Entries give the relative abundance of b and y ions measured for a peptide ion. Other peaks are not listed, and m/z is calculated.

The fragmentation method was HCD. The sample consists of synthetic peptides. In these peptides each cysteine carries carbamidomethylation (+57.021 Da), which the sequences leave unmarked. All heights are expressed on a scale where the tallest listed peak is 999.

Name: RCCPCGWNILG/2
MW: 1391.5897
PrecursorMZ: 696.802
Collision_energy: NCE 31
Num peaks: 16
189.1234 322 y(2)
302.2074 24 y(3)
317.1390 48 b(2)
396.1409 42 b(6)(2+)
477.1697 338 b(3)
489.1806 309 b(7)(2+)
546.2020 558 b(8)(2+)
574.2225 26 b(4)
602.7441 999 b(9)(2+)
659.2861 53 b(10)(2+)
734.2531 324 b(5)
791.2745 359 b(6)
916.4346 18 y(8)
977.3539 288 b(7)
1091.3969 995 b(8)
1204.4808 443 b(9)

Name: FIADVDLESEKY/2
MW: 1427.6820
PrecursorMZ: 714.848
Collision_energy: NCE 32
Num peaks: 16
182.0812 383 y(1)
261.1598 999 b(2)
310.1761 472 y(2)
332.1969 122 b(3)
439.2187 116 y(3)
447.2238 167 b(4)
526.2507 537 y(4)
546.2922 13 b(5)
655.2933 241 y(5)
661.3192 27 b(6)
768.3774 201 y(6)
883.4044 252 y(7)
982.4728 180 y(8)
1097.4998 216 y(9)
1168.5369 797 y(10)
1281.6208 53 y(11)

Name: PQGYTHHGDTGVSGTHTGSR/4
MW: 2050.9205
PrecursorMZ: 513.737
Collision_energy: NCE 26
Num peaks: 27
226.1186 303 b(2)
279.1432 112 y(5)(2+)
283.1401 36 b(3)
319.1725 74 y(3)
401.6938 63 y(8)(2+)
411.1881 158 b(7)(2+)
411.1936 158 y(13)(3+)
420.2201 166 y(4)
456.8799 524 y(14)(3+)
497.2123 86 b(9)(2+)
499.2235 69 b(15)(3+)
502.5662 68 y(15)(3+)
536.2487 67 y(16)(3+)
544.9099 59 b(16)(3+)
557.2791 86 y(5)
576.2469 91 b(11)(2+)
587.7760 190 y(12)(2+)
590.6032 65 y(17)(3+)
609.6104 999 y(18)(3+)
616.2867 256 y(13)(2+)
625.7811 48 b(12)(2+)
652.2965 288 y(19)(3+)
684.3100 187 b(6)
684.8162 59 y(14)(2+)
697.8078 57 b(14)(2+)
748.3317 61 b(15)(2+)
802.3802 93 y(8)

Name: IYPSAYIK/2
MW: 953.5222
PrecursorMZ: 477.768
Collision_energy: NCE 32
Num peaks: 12
147.1128 49 y(1)
260.1969 56 y(2)
277.1547 107 b(2)
339.6947 389 y(6)(2+)
421.2263 15 y(7)(2+)
423.2602 70 y(3)
494.2973 70 y(4)
532.2766 118 b(5)
581.3293 180 y(5)
678.3821 999 y(6)
695.3399 7 b(6)
841.4454 66 y(7)